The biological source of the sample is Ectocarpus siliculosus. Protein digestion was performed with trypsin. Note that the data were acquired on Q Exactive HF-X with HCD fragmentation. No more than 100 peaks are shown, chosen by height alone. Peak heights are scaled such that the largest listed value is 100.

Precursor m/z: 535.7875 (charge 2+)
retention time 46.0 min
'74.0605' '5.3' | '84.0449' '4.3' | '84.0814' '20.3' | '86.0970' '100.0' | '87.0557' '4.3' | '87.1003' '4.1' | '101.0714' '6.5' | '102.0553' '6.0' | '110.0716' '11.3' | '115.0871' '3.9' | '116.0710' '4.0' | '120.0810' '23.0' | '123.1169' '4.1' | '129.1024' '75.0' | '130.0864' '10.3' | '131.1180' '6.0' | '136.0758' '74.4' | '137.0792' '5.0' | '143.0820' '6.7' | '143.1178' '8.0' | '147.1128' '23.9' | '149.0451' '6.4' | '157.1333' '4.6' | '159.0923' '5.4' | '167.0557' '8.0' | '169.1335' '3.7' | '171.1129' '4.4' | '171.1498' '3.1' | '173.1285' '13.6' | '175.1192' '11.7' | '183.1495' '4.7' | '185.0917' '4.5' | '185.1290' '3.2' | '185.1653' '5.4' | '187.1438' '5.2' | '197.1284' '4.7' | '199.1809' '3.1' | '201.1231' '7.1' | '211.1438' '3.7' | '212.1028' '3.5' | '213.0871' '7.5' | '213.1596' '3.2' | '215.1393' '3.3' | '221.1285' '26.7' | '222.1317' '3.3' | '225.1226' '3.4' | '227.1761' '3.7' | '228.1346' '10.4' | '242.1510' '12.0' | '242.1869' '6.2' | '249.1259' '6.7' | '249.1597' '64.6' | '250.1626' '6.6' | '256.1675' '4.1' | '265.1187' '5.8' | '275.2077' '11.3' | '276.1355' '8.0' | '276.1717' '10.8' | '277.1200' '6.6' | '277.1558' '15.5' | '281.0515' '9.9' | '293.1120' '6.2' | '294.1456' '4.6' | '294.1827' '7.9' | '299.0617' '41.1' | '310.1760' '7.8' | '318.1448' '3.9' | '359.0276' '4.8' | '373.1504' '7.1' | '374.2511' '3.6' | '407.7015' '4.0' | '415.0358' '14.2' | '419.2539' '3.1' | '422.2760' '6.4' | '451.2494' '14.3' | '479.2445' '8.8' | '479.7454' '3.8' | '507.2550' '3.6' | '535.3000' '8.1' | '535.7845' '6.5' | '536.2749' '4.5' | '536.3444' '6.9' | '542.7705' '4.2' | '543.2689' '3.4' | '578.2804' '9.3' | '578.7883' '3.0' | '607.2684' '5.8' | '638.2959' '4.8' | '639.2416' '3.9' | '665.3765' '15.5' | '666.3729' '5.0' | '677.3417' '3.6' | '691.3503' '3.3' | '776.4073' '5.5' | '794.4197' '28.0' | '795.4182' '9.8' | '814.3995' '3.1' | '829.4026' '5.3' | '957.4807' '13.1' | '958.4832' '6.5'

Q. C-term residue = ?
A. Lysine, symbol K.

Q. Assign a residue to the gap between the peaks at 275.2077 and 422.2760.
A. The gap is 147.0683, which matches phenylalanine (F), residue mass 147.0684.

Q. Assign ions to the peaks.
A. y1 (147.1128), y2 (275.2077), y3 (422.2760), y5 (665.3765), y6 (794.4197), y7 (957.4807), y7++ (479.2445), b2 (277.1558), y1-H2O (129.1024), y1-NH3 (130.0864), y6-H2O (776.4073), a2 (249.1597), p++ (535.7845), int YE-CO (265.1187), int FK (276.1717), int YE (293.1120), int EGW (373.1504), imm E-H2O (84.0449), imm K-NH3 (84.0814), imm L/I (86.0970), imm E (102.0553), imm F (120.0810), imm Y (136.0758), imm W (159.0923), imm L/I M+1 (87.1003), imm Y M+1 (137.0792), a2 M+1 (250.1626), y7++ M+1 (479.7454), y6 M+1 (795.4182), y7 M+1 (958.4832)

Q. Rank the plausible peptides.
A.
1) LYEGWFKK	0.99

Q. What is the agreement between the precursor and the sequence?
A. From the calculated m/z, 535.7871, an error of +0.7 ppm follows.